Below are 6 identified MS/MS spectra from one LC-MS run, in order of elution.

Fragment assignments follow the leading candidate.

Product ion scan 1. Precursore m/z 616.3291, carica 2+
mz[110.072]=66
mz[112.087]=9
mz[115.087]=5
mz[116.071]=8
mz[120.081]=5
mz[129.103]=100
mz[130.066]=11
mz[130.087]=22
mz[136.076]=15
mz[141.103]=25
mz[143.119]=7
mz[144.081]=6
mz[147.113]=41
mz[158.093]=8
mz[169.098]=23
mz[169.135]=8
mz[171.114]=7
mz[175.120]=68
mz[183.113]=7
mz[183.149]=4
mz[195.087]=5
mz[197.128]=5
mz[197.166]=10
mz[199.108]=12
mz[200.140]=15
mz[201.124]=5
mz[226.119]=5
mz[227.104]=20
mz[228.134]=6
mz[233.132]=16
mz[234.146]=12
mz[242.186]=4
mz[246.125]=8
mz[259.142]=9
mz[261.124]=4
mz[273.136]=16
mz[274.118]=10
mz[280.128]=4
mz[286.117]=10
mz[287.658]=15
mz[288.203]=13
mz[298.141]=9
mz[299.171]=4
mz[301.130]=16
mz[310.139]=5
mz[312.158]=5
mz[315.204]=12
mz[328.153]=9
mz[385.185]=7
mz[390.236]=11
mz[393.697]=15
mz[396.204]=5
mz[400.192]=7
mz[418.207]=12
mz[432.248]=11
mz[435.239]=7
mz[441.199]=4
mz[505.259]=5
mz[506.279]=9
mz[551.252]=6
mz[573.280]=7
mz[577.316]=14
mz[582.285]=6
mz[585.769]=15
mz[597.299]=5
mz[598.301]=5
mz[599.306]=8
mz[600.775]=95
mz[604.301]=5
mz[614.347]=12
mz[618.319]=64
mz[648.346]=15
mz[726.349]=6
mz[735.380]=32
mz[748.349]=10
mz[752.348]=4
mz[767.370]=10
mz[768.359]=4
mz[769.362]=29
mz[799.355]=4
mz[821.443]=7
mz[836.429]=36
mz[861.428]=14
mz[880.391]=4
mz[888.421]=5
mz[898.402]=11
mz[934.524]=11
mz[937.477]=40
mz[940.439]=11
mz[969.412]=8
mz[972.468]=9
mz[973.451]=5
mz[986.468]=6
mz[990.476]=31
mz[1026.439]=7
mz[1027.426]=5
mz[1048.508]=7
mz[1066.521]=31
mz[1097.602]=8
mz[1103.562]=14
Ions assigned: 147.113 [y_1 +K], 390.236 [y_4 +GSV], 505.259 [y_5 +D], 748.349 [y_7 +NE], 861.428 [y_8 +L], 990.476 [y_9 +E], 1103.562 [y_10 +I], 242.186 [b_2 +KI], 129.103 [y_1-H2O], 130.087 [y_1-NH3], 315.204 [y_3-H2O], 972.468 [y_9-H2O], 973.451 [y_9-NH3]
Sequence: KIELNEDGSVK (strong, 90%)
Bonds covered: 7 of 10 | Neutral mass: 1230.644 Da

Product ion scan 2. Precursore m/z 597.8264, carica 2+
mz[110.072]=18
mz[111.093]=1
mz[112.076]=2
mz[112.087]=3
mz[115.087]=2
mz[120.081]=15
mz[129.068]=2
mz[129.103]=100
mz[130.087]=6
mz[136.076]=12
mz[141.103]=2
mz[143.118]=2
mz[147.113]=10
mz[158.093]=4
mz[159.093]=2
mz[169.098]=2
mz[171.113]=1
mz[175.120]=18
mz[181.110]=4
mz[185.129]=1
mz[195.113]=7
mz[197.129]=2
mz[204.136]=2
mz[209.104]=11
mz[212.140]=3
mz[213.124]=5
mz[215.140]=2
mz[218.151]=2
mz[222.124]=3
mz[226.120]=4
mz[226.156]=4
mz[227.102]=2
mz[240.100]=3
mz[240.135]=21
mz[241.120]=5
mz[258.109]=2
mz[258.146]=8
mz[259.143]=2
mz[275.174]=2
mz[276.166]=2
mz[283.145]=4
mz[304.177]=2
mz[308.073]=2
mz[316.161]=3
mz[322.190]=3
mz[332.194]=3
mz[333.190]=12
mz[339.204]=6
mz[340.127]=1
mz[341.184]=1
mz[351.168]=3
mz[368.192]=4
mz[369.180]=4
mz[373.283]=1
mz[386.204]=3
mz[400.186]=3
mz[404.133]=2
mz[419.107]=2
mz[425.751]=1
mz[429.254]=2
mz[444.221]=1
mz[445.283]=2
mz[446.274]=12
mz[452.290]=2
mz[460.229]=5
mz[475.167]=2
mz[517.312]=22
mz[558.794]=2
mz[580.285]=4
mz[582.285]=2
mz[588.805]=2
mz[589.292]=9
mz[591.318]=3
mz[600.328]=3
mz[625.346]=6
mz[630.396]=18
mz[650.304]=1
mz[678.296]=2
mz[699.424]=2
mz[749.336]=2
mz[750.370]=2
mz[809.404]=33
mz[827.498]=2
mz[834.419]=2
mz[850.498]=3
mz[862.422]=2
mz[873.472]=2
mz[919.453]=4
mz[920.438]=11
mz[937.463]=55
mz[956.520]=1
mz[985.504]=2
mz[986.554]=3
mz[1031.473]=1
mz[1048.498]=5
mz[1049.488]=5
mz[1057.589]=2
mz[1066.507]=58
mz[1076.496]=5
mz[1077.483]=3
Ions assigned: 147.113 [y_1 +K], 275.174 [y_2 +Q], 332.194 [y_3 +G], 445.283 [y_4 +I], 873.472 [y_8], 986.554 [y_9 +I], 1057.589 [y_10 +A], 209.104 [b_2 +HA], 322.190 [b_3 +I], 750.370 [b_7], 129.103 [y_1-H2O], 130.087 [y_1-NH3], 258.146 [y_2-NH3], 304.177 [b_3-H2O], 181.110 [a_2], 110.072 [imm(H)]
Sequence: HAIIEGEIGQK (strong, 90%)
Bonds covered: 7 of 10 | Neutral mass: 1193.638 Da

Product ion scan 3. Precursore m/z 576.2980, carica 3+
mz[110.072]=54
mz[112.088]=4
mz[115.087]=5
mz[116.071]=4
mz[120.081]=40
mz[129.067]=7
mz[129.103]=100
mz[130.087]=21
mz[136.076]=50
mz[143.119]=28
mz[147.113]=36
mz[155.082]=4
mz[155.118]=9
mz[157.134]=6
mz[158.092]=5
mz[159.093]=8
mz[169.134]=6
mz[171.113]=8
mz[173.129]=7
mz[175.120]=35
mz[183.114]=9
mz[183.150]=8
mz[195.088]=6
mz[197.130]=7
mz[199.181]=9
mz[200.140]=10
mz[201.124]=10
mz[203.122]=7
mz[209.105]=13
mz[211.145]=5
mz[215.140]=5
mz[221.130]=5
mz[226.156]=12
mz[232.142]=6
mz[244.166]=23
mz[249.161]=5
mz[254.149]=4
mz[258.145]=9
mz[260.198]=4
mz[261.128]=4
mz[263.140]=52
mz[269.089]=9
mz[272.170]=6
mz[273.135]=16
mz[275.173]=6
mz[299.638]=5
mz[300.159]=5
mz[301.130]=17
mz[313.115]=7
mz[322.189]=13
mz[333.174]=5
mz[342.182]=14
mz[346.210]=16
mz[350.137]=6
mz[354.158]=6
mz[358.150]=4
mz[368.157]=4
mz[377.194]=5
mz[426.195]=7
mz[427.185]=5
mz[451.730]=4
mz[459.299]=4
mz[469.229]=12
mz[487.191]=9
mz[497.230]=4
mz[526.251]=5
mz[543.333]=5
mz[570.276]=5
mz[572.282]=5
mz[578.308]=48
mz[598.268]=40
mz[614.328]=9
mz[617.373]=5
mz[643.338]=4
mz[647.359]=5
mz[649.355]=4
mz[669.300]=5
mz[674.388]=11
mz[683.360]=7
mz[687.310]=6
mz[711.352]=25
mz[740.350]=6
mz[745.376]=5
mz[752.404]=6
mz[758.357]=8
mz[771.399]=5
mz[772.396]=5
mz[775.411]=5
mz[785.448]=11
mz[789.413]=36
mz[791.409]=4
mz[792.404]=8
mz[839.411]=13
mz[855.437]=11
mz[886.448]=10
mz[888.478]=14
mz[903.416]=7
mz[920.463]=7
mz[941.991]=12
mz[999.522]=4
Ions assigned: 147.113 [y_1 +K], 333.174 [y_3 +AD], 888.478 [y_9], 209.105 [b_2 +AH], 322.189 [b_3 +L], 469.229 [b_4 +M(+15.99)], 598.268 [b_5 +E], 299.638 [b_5^2], 711.352 [b_6 +I], 839.411 [b_7 +Q], 129.103 [y_1-H2O], 130.087 [y_1-NH3], 643.338 [y_7-H2O], 999.522 [y_10-NH3], 775.411 [b_7-CH4SO], 570.276 [a_5], 683.360 [a_6], 300.159 [internal-IAD], 110.072 [imm(H)]
Sequence: AHLM(+15.99)EIQINGGTIADK (very strong, 99%)
Bonds covered: 8 of 15 | Neutral mass: 1725.872 Da

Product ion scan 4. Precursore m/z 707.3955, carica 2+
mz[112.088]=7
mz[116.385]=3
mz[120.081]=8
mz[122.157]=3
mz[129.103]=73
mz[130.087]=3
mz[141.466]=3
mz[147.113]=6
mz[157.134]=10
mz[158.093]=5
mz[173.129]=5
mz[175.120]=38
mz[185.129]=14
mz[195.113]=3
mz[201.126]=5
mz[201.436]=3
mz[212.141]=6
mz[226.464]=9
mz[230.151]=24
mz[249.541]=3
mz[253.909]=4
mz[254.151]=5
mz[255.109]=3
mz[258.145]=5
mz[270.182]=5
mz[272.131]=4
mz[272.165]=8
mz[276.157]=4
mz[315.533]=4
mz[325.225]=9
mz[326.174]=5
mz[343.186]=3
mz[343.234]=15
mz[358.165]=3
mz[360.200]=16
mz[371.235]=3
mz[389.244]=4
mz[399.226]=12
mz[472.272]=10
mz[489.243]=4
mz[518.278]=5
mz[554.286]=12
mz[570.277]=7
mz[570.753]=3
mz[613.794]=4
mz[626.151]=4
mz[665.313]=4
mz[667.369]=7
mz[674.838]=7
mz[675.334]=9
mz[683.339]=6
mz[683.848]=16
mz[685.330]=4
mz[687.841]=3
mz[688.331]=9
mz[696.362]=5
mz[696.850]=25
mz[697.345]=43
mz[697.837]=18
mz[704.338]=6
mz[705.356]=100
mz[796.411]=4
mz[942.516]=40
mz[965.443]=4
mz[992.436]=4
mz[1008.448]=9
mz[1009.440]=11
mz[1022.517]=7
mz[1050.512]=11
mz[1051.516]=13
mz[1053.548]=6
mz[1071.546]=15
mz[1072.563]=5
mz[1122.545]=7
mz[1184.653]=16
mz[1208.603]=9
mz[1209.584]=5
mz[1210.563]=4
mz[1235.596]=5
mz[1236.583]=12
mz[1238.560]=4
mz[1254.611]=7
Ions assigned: 147.113 [y_1 +K], 276.157 [y_2 +E], 389.244 [y_3 +L], 518.278 [y_4 +E], 942.516 [y_8], 1071.546 [y_9 +E], 1184.653 [y_10 +L], 230.151 [b_2 +TK], 343.234 [b_3 +L], 472.272 [b_4 +E], 399.226 [b_7^2 +PVE], 129.103 [y_1-H2O], 130.087 [y_1-NH3], 258.145 [y_2-H2O], 371.235 [y_3-H2O], 1053.548 [y_9-H2O], 212.141 [b_2-H2O], 325.225 [b_3-H2O], 326.174 [internal-EPV], 358.165 [internal-EVE], 554.286 [internal-PVEVE], 667.369 [internal-PVEVEL]
Sequence: TKLEPVEVELEK (very strong, 99%)
Bonds covered: 8 of 11 | Neutral mass: 1412.776 Da

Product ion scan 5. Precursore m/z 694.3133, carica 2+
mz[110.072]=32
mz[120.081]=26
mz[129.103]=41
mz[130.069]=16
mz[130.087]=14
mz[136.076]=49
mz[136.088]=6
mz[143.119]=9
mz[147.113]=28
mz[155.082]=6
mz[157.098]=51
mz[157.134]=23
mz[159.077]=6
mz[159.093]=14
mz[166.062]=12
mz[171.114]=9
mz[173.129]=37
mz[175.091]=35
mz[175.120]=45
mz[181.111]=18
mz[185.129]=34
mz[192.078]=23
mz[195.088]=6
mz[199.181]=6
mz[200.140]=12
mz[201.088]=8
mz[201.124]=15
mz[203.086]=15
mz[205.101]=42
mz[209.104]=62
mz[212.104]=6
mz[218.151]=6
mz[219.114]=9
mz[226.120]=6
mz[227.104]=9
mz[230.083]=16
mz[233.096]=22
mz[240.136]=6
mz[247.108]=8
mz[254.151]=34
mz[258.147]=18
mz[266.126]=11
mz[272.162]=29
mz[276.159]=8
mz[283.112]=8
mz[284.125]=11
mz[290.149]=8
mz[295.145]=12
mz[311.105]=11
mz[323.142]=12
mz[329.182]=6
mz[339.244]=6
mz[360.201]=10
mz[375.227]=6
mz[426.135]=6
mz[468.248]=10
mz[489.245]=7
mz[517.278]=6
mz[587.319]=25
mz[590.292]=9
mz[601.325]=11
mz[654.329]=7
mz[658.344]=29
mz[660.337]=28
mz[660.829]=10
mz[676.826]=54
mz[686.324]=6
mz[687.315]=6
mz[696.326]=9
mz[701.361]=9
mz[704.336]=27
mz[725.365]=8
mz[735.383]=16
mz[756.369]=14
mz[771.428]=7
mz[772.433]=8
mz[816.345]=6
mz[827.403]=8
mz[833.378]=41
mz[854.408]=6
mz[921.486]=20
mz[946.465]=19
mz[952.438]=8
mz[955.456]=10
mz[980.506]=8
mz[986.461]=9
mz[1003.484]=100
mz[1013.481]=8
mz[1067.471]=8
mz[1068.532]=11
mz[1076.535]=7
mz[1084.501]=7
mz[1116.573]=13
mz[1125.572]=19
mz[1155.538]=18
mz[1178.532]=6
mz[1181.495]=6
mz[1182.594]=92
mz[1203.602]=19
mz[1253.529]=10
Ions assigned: 147.113 [y_1 +K], 218.151 [y_2 +A], 468.248 [y_4 +SY], 654.329 [y_5 +W], 725.365 [y_6 +A], 854.408 [y_7 +E], 955.456 [y_8 +T], 1084.501 [y_9 +E], 1155.538 [y_10 +A], 233.096 [b_2 +TM], 129.103 [y_1-H2O], 130.087 [y_1-NH3], 200.140 [y_2-H2O], 201.124 [y_2-NH3], 1067.471 [y_9-NH3], 205.101 [a_2], 136.076 [imm(Y)], 159.093 [imm(W)]
Sequence: TMAETEAWSYAK (very strong, 99%)
Bonds covered: 9 of 11 | Neutral mass: 1386.612 Da
Probable second peptide in the scan: LASIGLENTEANR, charge 2, m/z 694.36; its peaks: 175.120 [y_1], 185.129 [b_2], 272.162 [b_3], 360.201 [y_3], 489.245 [y_4], 590.292 [y_5], 704.336 [y_6], 833.378 [y_7], 946.465 [y_8], 1003.484 [y_9], 1116.573 [y_10], 1203.602 [y_11]

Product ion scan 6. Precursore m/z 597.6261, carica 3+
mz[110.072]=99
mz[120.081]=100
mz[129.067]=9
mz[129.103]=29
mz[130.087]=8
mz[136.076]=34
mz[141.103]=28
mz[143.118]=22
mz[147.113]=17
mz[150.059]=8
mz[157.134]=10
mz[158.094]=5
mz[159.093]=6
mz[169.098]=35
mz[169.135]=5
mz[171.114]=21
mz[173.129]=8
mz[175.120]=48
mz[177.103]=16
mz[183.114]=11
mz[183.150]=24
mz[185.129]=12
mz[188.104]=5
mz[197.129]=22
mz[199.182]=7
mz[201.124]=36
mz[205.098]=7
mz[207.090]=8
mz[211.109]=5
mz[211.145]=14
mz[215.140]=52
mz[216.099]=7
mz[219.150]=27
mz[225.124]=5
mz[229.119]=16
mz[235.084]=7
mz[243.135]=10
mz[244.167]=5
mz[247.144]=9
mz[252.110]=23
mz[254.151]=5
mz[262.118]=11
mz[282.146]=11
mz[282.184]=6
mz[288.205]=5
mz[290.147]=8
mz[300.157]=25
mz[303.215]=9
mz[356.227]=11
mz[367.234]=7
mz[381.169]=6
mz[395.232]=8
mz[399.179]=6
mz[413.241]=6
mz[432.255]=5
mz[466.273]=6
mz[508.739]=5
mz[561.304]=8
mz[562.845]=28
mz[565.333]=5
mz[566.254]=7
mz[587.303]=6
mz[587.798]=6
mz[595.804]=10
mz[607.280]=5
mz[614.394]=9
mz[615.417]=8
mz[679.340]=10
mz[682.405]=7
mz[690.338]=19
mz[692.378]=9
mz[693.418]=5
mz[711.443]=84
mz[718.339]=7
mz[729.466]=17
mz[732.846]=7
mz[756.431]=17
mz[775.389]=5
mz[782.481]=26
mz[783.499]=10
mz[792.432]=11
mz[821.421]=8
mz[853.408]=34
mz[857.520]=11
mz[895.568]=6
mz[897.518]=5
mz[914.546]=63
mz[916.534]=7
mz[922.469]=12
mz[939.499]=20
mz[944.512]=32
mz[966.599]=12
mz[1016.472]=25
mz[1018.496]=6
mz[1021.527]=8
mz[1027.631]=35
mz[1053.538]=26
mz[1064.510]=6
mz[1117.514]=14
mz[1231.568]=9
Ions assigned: 175.120 [y_1 +R], 303.215 [y_2 +K], 432.255 [y_3 +E], 561.304 [y_4 +E], 690.338 [y_5 +E], 853.408 [y_6 +Y], 1016.472 [y_7 +Y], 508.739 [y_7^2], 1117.514 [y_8 +T], 1231.568 [y_9 +N], 718.339 [y_11^2 +GF], 243.135 [b_2 +EI], 413.241 [b_4 +LG], 775.389 [b_7 +FNT], 158.094 [y_1-NH3], 607.280 [y_9-H2O^2], 225.124 [b_2-H2O], 395.232 [b_4-H2O], 215.140 [a_2], 120.081 [imm(F)], 136.076 [imm(Y)]
Sequence: EILGFNTYYEEEKR (very strong, 99%)
Bonds covered: 12 of 13 | Neutral mass: 1789.856 Da
Probable second peptide in the scan: APLGQNTLLLR, charge 2, m/z 598.36; its peaks: 169.098 [b_2], 282.184 [b_3], 288.205 [y_2], 615.417 [y_5], 729.466 [y_6], 857.520 [y_7], 914.546 [y_8], 1027.631 [y_9]

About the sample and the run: For digestion, trypsin was used. Fragmentation | HCD.